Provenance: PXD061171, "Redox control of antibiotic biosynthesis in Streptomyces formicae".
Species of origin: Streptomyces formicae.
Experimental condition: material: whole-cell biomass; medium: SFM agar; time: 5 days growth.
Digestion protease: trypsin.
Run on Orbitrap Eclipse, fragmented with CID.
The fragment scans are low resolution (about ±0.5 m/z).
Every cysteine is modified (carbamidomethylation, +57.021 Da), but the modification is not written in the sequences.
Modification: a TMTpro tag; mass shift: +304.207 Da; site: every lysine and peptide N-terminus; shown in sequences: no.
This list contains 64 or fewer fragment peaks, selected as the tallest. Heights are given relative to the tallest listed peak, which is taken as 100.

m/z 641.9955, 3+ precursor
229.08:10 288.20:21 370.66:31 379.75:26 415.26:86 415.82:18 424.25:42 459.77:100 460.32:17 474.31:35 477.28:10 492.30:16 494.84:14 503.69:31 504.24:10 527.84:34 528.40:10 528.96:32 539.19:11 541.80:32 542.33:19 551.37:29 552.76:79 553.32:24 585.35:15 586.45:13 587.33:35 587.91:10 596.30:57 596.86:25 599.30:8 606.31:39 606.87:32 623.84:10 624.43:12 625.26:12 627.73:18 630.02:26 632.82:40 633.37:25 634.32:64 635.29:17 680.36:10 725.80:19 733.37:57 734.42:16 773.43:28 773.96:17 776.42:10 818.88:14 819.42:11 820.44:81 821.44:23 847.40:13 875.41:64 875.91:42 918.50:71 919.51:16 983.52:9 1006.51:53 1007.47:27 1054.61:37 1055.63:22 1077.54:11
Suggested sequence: GDPTTAAWSVCWLR
Estimated probability: 99%
Mods: only the fixed ones
Chemical formula: C80[13C]7H131N21[15N]2O24S
Error: +0.7 ppm
Intensity explained: 51%
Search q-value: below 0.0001
From protein: Ferredoxin reductase (KY5_2089c, A0A291Q6J7)
Order taken from the database: G1-D2, P3-T5
Assigned peaks:
  288.20 y2
  474.31 y3
  634.32 y4
  733.37 y5
  820.44 y6
  1006.51 y7
  503.69 y7^2+
  1077.54 y8
  539.19 y8^2+
  477.28 b2
  776.42 b5
  847.40 b6
  918.50 b7
  459.77 b7^2+
  552.76 b8^2+
  596.30 b9^2+
  725.80 b11^2+
  818.88 b12^2+
  875.41 b13^2+
  587.33 b9-H2O^2+
  635.29 y4 isotope
  734.42 y5 isotope
  821.44 y6 isotope
  919.51 b7 isotope
  1007.47 y7 isotope